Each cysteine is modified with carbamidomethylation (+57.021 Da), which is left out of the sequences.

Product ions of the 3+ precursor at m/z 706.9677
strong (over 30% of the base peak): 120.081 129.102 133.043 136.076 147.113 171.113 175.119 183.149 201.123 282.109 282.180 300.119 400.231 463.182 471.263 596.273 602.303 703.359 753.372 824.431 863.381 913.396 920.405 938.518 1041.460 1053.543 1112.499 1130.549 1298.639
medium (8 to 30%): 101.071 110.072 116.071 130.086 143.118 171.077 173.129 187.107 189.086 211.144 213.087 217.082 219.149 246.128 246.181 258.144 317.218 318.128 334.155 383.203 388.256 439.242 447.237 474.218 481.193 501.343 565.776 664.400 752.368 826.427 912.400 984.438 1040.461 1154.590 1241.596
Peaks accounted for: 175.119 = y1, 400.231 = y4, 471.263 = y5, 602.303 = y6, 703.359 = y7, 863.381 = y8, 920.405 = y9, 1130.549 = y11, 565.776 = y11++, 318.128 = b3, 481.193 = b4, 383.203 = y4-NH3, 213.087 = b2-H2O, 300.119 = b3-H2O, 463.182 = b4-H2O, 116.071 = a1, 133.043 = imm C(cam), 136.076 = imm Y
First choice: [+42.0106]-TSSYSSSSCPLGCTMAPGAR, probability 99%
Elemental formula: C84H135N25O33S3
Error: -0.2 ppm
Bonds covered: 10 of 19
Protein: Keratin, type I cuticular Ha8 (KRT38, O76015)

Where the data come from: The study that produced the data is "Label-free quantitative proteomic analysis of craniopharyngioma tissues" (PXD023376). Species of origin: Homo sapiens. Experimental condition: material: tumor tissue; clinical group: adamantinomatous craniopharyngioma. Protein digestion was performed with trypsin. Which instrument and fragmentation? Q Exactive Plus and HCD.